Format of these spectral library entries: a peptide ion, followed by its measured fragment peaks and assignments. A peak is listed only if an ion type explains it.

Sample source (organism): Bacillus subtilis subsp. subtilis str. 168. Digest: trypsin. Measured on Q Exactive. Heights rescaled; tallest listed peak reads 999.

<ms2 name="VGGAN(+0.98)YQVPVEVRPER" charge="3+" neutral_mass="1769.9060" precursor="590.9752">
<m_z>101.071 129.066 129.102 136.076 157.097 169.134 175.120 186.087 197.129 200.140 214.119 228.134 257.160 285.155 292.128 301.113 401.212 407.154 656.382 779.406 807.920 836.422 964.515 981.548 1080.615 1191.653 1208.675 1371.740 1486.766</m_z>
<intensity>86 40 437 233 319 48 280 108 67 97 580 53 197 85 101 78 86 166 100 47 67 225 167 895 357 264 652 999 638</intensity>
<assignment>"immonium Q" "int GA" "a2" "immonium Y" "b2" "int VP-CO" "y1" "int GGA" "int VP" "int QV-CO" "b3" "int QV" "a4" "b4" "int YQ" "int GGAN(+0.98)" "y3" "int N(+0.98)YQ" "y5" "y13²⁺" "y14²⁺" "y15²⁺" "y8-NH3" "y8" "y9" "y10-NH3" "y10" "y11" "y12"</assignment>
</ms2>
ID confidence: 95%

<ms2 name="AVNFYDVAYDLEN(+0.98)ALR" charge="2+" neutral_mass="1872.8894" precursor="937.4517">
<m_z>120.081 136.076 143.118 171.113 175.120 234.125 262.118 285.155 359.239 404.231 432.224 716.396 831.429 994.484 1065.519 1164.585 1279.617 1442.681</m_z>
<intensity>518 440 594 582 387 408 233 999 215 173 231 113 230 530 976 384 477 410</intensity>
<assignment>"immonium F" "immonium Y" "a2" "b2" "y1" "int NF-CO" "int NF" "b3" "y3" "a4" "b4" "y6" "y7" "y8" "y9" "y10" "y11" "y12"</assignment>
</ms2>
ID confidence: 98%